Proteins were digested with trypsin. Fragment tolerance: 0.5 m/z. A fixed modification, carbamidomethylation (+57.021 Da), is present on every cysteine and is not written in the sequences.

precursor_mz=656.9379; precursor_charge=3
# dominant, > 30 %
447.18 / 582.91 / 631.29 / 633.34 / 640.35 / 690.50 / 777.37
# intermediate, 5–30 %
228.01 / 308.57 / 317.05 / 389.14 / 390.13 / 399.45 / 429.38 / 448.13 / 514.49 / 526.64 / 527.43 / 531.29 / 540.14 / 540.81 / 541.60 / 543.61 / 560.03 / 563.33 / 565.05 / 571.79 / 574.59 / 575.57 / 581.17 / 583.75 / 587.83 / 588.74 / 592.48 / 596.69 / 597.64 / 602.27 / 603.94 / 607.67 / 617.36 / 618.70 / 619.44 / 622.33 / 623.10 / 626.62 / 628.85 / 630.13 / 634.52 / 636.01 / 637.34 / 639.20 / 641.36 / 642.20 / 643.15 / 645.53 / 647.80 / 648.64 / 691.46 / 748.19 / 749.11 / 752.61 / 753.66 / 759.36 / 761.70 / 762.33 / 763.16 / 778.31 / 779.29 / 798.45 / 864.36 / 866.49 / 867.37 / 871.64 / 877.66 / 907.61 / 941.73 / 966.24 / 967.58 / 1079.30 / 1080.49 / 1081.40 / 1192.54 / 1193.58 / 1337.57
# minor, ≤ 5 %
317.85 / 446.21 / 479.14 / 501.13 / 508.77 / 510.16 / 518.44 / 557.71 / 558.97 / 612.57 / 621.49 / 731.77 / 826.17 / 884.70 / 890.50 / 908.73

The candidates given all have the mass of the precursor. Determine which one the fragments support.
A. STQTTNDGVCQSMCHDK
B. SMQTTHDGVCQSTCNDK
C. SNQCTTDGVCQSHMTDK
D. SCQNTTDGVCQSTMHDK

Option: A; peptide: STQTTNDGVCQSMCHDK. Totals of matched b and y ions: 12 for A, 9 for B, 5 for C and 5 for D.

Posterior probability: 0.90
What each peak is: 317.05 -> b3 | 389.14 -> y9+++ or y6++ | 582.91 -> y9++ | 587.83 -> b11-H2O++ | 596.69 -> b11++ | 631.29 -> b12-H2O++ | 633.34 -> b6 | 634.52 -> b6 M+1 | 640.35 -> b12++ | 690.50 -> y5 | 691.46 -> y5 M+1 | 748.19 -> b7 | 749.11 -> b7 M+1 | 759.36 -> y6-H2O | 777.37 -> y6 | 778.31 -> y6 M+1 | 1192.54 -> b11 | 1193.58 -> b11 M+1